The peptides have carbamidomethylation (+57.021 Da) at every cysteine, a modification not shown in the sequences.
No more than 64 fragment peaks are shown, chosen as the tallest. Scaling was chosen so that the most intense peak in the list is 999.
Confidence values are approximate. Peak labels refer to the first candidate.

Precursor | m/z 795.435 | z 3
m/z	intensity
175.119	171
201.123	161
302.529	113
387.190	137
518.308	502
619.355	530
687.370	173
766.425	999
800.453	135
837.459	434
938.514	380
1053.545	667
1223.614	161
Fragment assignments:
175.119,y(1) +R
518.308,y(4) +PVF
619.355,y(5) +T
766.425,y(6) +F
837.459,y(7) +A
938.514,y(8) +T
1053.545,y(9) +D
201.123,b(2) +LS
687.370,b(8)
800.453,b(9) +L
387.190,TGID internal
Candidate: LSSTGAAVLLFTGIDTAFTPVFR
Conf.: 0.90
Runners-up: n/a
Modified residues: none; Chemical formula: C111H174N26O32; Theoretical neutral mass: 2383.2787 Da; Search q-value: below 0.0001; Stretches of unproven order: L1-S2, S3-V8, L10-I14, P20-F22

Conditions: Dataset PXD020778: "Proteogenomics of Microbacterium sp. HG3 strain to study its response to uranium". Sample source (organism): Microbacterium sp. Sample details: strain: HG3. Proteins were cut into peptides with trypsin. Measured on Q Exactive HF.